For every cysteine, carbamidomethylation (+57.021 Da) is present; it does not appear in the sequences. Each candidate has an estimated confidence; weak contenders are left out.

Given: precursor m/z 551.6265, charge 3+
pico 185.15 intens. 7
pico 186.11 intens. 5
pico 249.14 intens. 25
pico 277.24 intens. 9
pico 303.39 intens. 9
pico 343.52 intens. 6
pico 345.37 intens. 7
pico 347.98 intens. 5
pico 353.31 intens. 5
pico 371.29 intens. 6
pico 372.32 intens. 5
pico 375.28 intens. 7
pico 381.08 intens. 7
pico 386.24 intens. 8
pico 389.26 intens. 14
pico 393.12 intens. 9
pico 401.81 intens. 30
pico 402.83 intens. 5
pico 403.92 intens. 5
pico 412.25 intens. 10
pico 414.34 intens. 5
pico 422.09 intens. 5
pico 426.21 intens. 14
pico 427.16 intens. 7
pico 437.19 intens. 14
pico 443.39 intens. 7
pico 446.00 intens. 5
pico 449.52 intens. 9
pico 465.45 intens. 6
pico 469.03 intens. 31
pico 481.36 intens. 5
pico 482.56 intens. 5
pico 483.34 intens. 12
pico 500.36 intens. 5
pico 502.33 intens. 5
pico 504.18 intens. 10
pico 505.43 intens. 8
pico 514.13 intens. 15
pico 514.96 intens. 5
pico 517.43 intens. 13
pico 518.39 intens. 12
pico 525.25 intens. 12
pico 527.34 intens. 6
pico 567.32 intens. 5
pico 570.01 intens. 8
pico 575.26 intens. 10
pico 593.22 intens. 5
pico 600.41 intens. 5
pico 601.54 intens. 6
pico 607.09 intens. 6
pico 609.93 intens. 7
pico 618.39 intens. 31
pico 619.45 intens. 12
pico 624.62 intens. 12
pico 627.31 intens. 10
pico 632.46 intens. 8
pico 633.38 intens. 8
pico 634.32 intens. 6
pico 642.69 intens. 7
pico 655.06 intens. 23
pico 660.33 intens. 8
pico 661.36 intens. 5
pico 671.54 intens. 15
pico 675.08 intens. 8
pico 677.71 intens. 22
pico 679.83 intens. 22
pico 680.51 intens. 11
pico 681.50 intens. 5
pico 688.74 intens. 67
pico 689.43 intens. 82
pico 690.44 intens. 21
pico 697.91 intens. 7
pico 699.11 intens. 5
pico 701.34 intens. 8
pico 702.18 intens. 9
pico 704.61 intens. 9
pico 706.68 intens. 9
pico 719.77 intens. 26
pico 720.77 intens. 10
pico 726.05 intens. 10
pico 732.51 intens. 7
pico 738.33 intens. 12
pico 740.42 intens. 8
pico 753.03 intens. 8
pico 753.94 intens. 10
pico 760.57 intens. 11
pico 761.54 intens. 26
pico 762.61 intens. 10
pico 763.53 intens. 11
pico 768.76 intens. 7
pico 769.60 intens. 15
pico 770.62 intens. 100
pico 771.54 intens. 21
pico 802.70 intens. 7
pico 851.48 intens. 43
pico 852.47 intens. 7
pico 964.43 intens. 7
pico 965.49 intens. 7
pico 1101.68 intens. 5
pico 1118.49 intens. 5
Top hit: IYERCELATKLEK
Probability correct: 0.99
Runners-up: n/a
Modifications: only the fixed ones
Molecular formula: C72H121N19O23S
Monoisotopic mass: 1651.8603 Da
Share of listed intensity explained: 42%
Backbone bonds with an ion: 8 of 12
Residues whose order the peaks leave open: E3-E6, L11-E12
Ions assigned:
  389.26 y3
  517.43 y4
  618.39 y5
  345.37 y6^2
  401.81 y7^2
  688.74 y11^2
  770.62 y12^2
  514.13 y12^3
  277.24 b2
  851.48 b6
  426.21 b6^2
  964.43 b7
  753.94 b12^2
  371.29 y3-H2O
  500.36 y4-NH3
  600.41 y5-H2O
  761.54 y12-H2O^2
  249.14 a2
  689.43 y6 or b11^2
  619.45 y5 iso1
  852.47 b6 iso1

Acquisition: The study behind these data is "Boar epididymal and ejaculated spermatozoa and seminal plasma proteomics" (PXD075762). The biological source of the sample is Sus scrofa domesticus. Sample details: strain: Pietrain; material: epididymal spermatozoa; health: mature fertile; fraction: gel band 18; extract: SDS extraction, SDS-PAGE in-gel tryptic digest. Cleaved with trypsin. Setup: LTQ Orbitrap Velos, CID. Fragment masses are of low resolution, good to about 0.5 m/z.